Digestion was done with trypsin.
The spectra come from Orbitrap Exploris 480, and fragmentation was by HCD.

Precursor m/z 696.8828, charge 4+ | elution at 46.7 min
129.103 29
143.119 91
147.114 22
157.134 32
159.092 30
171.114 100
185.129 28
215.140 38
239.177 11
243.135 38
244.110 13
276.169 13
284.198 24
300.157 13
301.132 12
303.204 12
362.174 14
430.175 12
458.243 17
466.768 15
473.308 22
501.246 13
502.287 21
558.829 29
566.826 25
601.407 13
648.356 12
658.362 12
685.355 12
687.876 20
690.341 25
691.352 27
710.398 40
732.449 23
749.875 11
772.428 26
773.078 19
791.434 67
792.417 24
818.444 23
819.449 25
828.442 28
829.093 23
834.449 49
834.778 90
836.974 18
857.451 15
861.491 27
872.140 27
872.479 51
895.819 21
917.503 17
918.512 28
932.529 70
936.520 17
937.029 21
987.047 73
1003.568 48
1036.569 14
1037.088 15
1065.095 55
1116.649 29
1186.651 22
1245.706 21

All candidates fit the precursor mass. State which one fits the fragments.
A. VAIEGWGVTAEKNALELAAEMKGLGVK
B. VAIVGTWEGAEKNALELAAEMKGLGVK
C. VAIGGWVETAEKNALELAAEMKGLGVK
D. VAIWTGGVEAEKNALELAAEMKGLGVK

A
A count of matched b and y ions gives 25 for A, 20 for B, 22 for C and 21 for D.

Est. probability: 0.99
What each peak is: 129.103 -> y(1)-H2O, 143.119 -> a(2), 147.114 -> y(1), 157.134 -> internal AI-CO, 159.092 -> imm(W), 171.114 -> b(2), 185.129 -> internal AI, 215.140 -> internal IE-CO, 243.135 -> internal IE, 244.110 -> internal GW, 284.198 -> b(3), 300.157 -> internal IEG, 301.132 -> internal GWG, 303.204 -> y(3), 430.175 -> internal EGWG, 466.768 -> y(9)²⁺, 473.308 -> y(5), 502.287 -> y(10)²⁺, 558.829 -> y(11)²⁺, 601.407 -> y(6), 658.362 -> y(19)³⁺, 710.398 -> y(21)³⁺, 732.449 -> y(7), 772.428 -> y(15)²⁺, 791.434 -> y(23)³⁺, 834.449 -> y(24)³⁺, 834.778 -> y(24)³⁺ iso1, 861.491 -> y(8), 872.140 -> y(25)³⁺, 872.479 -> y(25)³⁺ iso1, 895.819 -> y(26)³⁺, 932.529 -> y(9), 936.520 -> y(18)²⁺, 937.029 -> y(18)²⁺ iso1, 987.047 -> y(19)²⁺, 1003.568 -> y(10), 1065.095 -> y(21)²⁺, 1116.649 -> y(11), 1186.651 -> y(23)²⁺